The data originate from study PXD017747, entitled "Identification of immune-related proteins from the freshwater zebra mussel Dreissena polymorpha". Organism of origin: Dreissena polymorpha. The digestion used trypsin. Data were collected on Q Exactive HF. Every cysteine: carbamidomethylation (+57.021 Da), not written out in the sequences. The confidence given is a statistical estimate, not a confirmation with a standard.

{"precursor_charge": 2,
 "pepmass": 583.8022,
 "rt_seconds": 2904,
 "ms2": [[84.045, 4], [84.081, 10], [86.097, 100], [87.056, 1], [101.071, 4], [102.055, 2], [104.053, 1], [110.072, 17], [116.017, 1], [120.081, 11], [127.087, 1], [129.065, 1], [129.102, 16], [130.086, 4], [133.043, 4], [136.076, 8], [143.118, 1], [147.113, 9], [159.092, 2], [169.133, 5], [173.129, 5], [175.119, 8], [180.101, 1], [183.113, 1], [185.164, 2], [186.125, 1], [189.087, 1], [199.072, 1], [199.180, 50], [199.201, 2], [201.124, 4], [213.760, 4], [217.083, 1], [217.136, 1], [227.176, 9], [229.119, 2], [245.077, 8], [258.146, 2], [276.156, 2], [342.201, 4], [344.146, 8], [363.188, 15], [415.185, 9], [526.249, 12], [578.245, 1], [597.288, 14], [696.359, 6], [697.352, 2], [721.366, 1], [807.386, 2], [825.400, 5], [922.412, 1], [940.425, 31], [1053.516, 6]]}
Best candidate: LLDEVAYSEK
Reliability: confident, 99%
Modifications: none | Theoretical neutral mass: 1165.5867 Da | Precursor mass error: +2.7 ppm | Explained intensity: 81% | Bonds covered: 9 of 9 | Protein match: Proteasome subunit alpha type (DPMN_111490, A0A9D4KEQ4) | Measured neutral mass: 1165.590 Da
Identified fragments: 86.097: imm. L/I, 199.180: a(2), 940.425: y(8), 129.102: y(1)-H2O, 363.188: y(3), 597.288: y(5), 526.249: y(4), 84.081: imm. K-NH3, 147.113: y(1), 227.176: b(2), 415.185: internal-DEVA, 245.077: internal-DE, 136.076: imm. Y, 344.146: internal-DEV, 1053.516: y(9), 696.359: y(6), 825.400: y(7), 130.086: y(1)-NH3, 84.045: imm. E-H2O, 201.124: internal-LD-CO, 342.201: b(3), 229.119: internal-LD, 276.156: y(2), 258.146: y(2)-H2O, 102.055: imm. E, 807.386: y(7)-H2O, 922.412: y(8)-H2O, 189.087: internal-SE-CO, 217.083: internal-SE, 199.072: internal-SE-H2O